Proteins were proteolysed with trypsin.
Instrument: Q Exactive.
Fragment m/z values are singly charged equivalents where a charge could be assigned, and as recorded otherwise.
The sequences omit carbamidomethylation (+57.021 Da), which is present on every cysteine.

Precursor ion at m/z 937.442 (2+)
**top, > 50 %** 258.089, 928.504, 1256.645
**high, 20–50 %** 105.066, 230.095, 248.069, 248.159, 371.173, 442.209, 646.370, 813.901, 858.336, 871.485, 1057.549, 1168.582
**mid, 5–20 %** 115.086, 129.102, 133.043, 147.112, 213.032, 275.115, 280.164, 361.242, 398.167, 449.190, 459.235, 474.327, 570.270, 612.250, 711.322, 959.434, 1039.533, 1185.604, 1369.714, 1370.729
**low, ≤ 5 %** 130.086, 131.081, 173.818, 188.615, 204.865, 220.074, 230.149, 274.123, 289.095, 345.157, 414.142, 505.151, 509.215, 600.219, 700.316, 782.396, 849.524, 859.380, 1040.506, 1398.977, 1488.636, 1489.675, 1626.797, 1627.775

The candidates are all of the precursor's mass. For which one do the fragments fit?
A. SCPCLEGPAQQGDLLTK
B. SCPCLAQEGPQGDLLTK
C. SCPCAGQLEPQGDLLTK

Chosen: B (SCPCLAQEGPQGDLLTK).

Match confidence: 0.99
Marked peaks:
y1-H2O: 129.102
y1-NH3: 130.086
C(cam) immonium: 133.043
y1: 147.112
a2: 220.074
internal-CP-CO: 230.095
y2-H2O: 230.149
b2: 248.069
y2: 248.159
internal-CP: 258.089
internal-CL: 274.123
internal-CLA: 345.157
y3: 361.242
internal-PCL: 371.173
internal-PQGD: 398.167
internal-PCLA: 442.209
y4: 474.327
b4: 505.151
internal-PCLAQ: 570.270
b5-H2O: 600.219
y6: 646.370
y15^2: 813.901
y8: 871.485
y9: 928.504
y10-H2O: 1039.533
y10: 1057.549
y11-NH3: 1168.582
y11: 1185.604
y12: 1256.645
y13: 1369.714
y15: 1626.797